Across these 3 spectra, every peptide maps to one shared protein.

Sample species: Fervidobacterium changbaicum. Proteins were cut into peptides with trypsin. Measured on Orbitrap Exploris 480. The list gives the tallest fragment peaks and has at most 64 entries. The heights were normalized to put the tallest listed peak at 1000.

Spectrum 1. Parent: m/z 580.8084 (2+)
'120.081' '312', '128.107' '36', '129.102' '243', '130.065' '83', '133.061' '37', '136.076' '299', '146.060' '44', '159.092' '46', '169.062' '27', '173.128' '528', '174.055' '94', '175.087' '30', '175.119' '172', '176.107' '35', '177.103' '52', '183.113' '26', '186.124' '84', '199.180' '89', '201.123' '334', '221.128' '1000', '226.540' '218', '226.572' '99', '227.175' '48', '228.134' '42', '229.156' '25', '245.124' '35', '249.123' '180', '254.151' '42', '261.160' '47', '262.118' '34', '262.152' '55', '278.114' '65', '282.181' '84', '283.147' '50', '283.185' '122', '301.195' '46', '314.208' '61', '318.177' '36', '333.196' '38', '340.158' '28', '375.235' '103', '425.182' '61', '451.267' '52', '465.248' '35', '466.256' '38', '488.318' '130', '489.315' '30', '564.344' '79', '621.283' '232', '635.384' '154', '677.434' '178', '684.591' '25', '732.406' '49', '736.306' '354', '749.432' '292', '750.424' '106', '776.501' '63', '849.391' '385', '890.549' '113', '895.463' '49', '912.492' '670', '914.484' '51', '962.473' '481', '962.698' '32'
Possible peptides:
1. TFYNFLLSR | secure
Peak identities:
'120.081' '312' (imm. F), '128.107' '36' (?), '129.102' '243' (?), '130.065' '83' (?), '133.061' '37' (?), '136.076' '299' (imm. Y), '146.060' '44' (?), '159.092' '46' (?), '169.062' '27' (?), '173.128' '528' (internal LS-CO), '174.055' '94' (?), '175.087' '30' (?), '175.119' '172' (y1), '176.107' '35' (?), '177.103' '52' (?), '183.113' '26' (internal LS-H2O), '186.124' '84' (?), '199.180' '89' (internal LL-CO), '201.123' '334' (internal LS), '221.128' '1000' (a2), '226.540' '218' (?), '226.572' '99' (?), '227.175' '48' (internal LL), '228.134' '42' (?), '229.156' '25' (?), '245.124' '35' (y2-NH3), '249.123' '180' (b2), '254.151' '42' (?), '261.160' '47' (internal FL), '262.118' '34' (internal NF), '262.152' '55' (y2), '278.114' '65' (internal YN), '282.181' '84' (?), '283.147' '50' (?), '283.185' '122' (?), '301.195' '46' (?), '314.208' '61' (internal LLS), '318.177' '36' (?), '333.196' '38' (?), '340.158' '28' (?), '375.235' '103' (y3), '425.182' '61' (internal FYN), '451.267' '52' (?), '465.248' '35' (?), '466.256' '38' (?), '488.318' '130' (y4), '489.315' '30' (?), '564.344' '79' (?), '621.283' '232' (?), '635.384' '154' (y5), '677.434' '178' (?), '684.591' '25' (?), '732.406' '49' (y6-NH3), '736.306' '354' (?), '749.432' '292' (y6), '750.424' '106' (?), '776.501' '63' (?), '849.391' '385' (?), '890.549' '113' (?), '895.463' '49' (y7-NH3), '912.492' '670' (y7), '914.484' '51' (?), '962.473' '481' (?), '962.698' '32' (?)

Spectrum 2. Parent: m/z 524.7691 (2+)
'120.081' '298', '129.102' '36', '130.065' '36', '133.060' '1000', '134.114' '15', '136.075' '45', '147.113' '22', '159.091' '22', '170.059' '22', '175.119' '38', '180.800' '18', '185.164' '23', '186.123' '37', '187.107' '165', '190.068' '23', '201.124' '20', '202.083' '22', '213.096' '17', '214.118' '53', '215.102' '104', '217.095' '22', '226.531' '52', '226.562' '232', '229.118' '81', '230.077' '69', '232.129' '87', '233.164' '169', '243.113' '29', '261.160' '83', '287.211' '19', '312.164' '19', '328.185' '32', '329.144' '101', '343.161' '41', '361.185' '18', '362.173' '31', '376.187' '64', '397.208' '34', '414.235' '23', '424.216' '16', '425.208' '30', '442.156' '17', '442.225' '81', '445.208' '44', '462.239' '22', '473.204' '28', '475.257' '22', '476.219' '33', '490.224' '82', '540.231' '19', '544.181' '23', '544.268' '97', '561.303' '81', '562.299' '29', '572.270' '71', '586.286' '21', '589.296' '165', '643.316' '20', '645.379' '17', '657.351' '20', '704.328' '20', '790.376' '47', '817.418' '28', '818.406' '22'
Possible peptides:
1. FLDNVIDVN | secure
Peak identities:
'120.081' '298' (imm. F), '129.102' '36' (?), '130.065' '36' (?), '133.060' '1000' (y1), '134.114' '15' (?), '136.075' '45' (?), '147.113' '22' (?), '159.091' '22' (?), '170.059' '22' (?), '175.119' '38' (?), '180.800' '18' (?), '185.164' '23' (?), '186.123' '37' (?), '187.107' '165' (?), '190.068' '23' (?), '201.124' '20' (internal LD-CO), '202.083' '22' (internal DN-CO), '213.096' '17' (?), '214.118' '53' (y2-H2O), '215.102' '104' (y2-NH3), '217.095' '22' (?), '226.531' '52' (?), '226.562' '232' (?), '229.118' '81' (internal LD), '230.077' '69' (internal DN), '232.129' '87' (y2), '233.164' '169' (a2), '243.113' '29' (?), '261.160' '83' (b2), '287.211' '19' (?), '312.164' '19' (?), '328.185' '32' (internal VID), '329.144' '101' (y3-H2O), '343.161' '41' (internal LDN), '361.185' '18' (?), '362.173' '31' (?), '376.187' '64' (b3), '397.208' '34' (?), '414.235' '23' (?), '424.216' '16' (?), '425.208' '30' (?), '442.156' '17' (?), '442.225' '81' (y4-H2O), '445.208' '44' (?), '462.239' '22' (?), '473.204' '28' (b4-NH3), '475.257' '22' (?), '476.219' '33' (?), '490.224' '82' (b4), '540.231' '19' (?), '544.181' '23' (?), '544.268' '97' (?), '561.303' '81' (a5), '562.299' '29' (?), '572.270' '71' (b5-NH3), '586.286' '21' (?), '589.296' '165' (b5), '643.316' '20' (?), '645.379' '17' (?), '657.351' '20' (?), '704.328' '20' (?), '790.376' '47' (?), '817.418' '28' (b7), '818.406' '22' (?)

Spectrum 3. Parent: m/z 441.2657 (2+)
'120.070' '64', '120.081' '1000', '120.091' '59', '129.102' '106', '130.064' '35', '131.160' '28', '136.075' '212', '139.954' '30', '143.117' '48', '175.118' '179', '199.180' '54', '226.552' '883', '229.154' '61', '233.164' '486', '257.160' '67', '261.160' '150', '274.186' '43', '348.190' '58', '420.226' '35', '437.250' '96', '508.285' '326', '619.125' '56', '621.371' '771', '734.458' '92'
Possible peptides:
1. FLLAYVR | secure
Peak identities:
'120.070' '64' (?), '120.081' '1000' (imm. F), '120.091' '59' (?), '129.102' '106' (?), '130.064' '35' (?), '131.160' '28' (?), '136.075' '212' (imm. Y), '139.954' '30' (?), '143.117' '48' (?), '175.118' '179' (y1), '199.180' '54' (?), '226.552' '883' (?), '229.154' '61' (?), '233.164' '486' (a2), '257.160' '67' (y2-NH3), '261.160' '150' (b2), '274.186' '43' (y2), '348.190' '58' (internal LAY), '420.226' '35' (y3-NH3), '437.250' '96' (y3), '508.285' '326' (y4), '619.125' '56' (?), '621.371' '771' (y5), '734.458' '92' (y6)

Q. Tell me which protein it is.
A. Vitamin B12-dependent ribonucleotide reductase (CBS1_01785, A0ABX5QQ49).

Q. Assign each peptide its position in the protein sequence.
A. TFYNFLLSR (86-94), FLDNVIDVN (373-381), FLLAYVR (517-523).

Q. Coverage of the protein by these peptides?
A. In residues: 25 of 844, or 3%.